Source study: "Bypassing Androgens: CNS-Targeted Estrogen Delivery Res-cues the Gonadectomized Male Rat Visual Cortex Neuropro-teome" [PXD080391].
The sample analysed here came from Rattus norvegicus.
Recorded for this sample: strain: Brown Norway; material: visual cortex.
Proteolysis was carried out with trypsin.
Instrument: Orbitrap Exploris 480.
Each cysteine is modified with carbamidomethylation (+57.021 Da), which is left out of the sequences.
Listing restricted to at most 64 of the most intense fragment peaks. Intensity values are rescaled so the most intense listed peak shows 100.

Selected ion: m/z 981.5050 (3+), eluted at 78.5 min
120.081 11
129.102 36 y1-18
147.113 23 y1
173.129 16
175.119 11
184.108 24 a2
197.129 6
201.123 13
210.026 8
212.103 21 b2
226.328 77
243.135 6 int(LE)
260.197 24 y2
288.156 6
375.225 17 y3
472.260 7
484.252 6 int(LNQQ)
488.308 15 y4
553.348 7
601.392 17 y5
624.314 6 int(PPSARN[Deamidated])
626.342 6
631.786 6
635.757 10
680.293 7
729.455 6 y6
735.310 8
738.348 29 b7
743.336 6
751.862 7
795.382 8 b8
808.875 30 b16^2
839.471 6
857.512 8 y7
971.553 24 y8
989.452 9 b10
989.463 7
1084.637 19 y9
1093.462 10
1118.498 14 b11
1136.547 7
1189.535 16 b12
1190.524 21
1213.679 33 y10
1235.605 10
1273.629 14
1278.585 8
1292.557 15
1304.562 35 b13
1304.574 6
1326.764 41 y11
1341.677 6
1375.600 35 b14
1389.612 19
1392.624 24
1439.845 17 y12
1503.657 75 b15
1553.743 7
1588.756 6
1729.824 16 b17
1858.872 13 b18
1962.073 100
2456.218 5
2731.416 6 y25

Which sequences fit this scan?
NPPSARN[Deamidated]GGHEADAQILELNQQLLDLK (good)

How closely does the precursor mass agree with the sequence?
Calculation gives m/z 981.5037, hence an error of +1.3 ppm.

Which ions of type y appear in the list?
y1, y2, y3, y4, y5, y6, y7, y8, y9, y10, y11, y12 and y25.